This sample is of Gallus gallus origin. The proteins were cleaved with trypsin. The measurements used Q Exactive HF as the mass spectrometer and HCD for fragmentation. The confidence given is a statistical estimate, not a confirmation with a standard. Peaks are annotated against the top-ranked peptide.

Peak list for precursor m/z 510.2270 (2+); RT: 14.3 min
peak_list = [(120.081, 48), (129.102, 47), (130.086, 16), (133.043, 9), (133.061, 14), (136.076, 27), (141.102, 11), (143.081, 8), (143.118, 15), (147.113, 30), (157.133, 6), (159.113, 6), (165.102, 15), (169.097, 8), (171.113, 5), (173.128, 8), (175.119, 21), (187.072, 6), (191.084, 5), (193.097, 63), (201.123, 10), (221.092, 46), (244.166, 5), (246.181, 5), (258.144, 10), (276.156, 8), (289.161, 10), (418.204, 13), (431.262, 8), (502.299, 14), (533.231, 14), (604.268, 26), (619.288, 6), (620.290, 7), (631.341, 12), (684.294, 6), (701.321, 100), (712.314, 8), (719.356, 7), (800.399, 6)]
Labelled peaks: 147.113 -> y1 +K, 246.181 -> y2 +V, 431.262 -> y5 +GGA, 502.299 -> y6 +A, 631.341 -> y7 +E, 129.102 -> y1-18, 130.086 -> y1-17, 133.043 -> immonium C(cam)
Match: [Acetyl]-ADC[Carbamidomethyl]EAGGAVK (prob. 90%)
Monoisotopic mass: 1018.4390 Da
Mass error: +0.5 ppm
Explained intensity: 21%
Bond coverage: 5 of 9
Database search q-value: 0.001
From protein: Stomatin (STOM, E1BTV1)
Position in protein: 2-11
Observed mass: 1018.439 Da
Residues the ladder does not order: A1-C3, G6-A8
Likely co-fragmented peptide: GYVPADENR, charge 2, m/z 510.74; its peaks: 175.119 -> y1, 221.092 -> b2, 289.161 -> y2, 418.204 -> y3, 533.231 -> y4, 604.268 -> y5, 701.321 -> y6